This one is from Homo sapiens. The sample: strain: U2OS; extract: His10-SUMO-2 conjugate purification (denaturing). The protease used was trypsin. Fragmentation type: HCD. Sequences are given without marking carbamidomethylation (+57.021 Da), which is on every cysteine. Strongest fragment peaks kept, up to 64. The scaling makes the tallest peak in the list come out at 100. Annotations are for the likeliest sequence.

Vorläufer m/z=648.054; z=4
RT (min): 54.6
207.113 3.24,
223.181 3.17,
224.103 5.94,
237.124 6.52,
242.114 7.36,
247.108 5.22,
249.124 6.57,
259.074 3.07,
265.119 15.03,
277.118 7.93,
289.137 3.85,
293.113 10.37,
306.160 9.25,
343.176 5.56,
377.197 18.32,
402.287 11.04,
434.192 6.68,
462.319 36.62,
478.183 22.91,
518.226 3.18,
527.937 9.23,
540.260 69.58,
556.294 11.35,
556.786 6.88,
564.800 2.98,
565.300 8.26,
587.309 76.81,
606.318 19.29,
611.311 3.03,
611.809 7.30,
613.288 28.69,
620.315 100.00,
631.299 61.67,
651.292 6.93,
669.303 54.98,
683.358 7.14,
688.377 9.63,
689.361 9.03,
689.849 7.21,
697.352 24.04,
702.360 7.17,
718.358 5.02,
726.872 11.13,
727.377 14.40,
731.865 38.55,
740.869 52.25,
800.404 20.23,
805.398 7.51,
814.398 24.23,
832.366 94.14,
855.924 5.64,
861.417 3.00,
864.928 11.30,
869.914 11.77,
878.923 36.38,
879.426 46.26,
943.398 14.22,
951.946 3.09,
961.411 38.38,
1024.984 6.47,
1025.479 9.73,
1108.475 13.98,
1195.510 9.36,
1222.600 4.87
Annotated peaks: 306.160 = y2 | 377.197 = y3 | 540.260 = y4 | 669.303 = y5 | 832.366 = y6 | 961.411 = y7 | 1108.475 = y8 | 1195.510 = y9 | 620.315 = b10 2+ | 697.352 = b12 2+ | 740.869 = b13 2+ | 814.398 = b14 2+ | 878.923 = b15 2+ | 1024.984 = b17 2+ | 289.137 = y2-NH3 | 651.292 = y5-H2O | 943.398 = y7-H2O | 1222.600 = b10-NH3 | 611.311 = b10-H2O 2+ | 731.865 = b13-H2O 2+ | 805.398 = b14-H2O 2+ | 869.914 = b15-H2O 2+ | 951.946 = b16-NH3 2+ | 224.103 = int(PGS-H2O) | 242.114 = int(PGS) | 249.124 = int(FE-CO) | 265.119 = int(EY-CO) | 277.118 = int(FE) | 293.113 = int(EY) | 518.226 = int(PGSFE) | 611.809 = b10-H2O 2+ isotope | 879.426 = b15 2+ isotope | 1025.479 = b17 2+ isotope
Top hit: EREQPPRFAQPGSFEYEYAMR with an M+1 precursor (good, 90%)
Modified residues: none
Theoretical neutral mass: 2587.1914 Da
Bond coverage: 9 of 20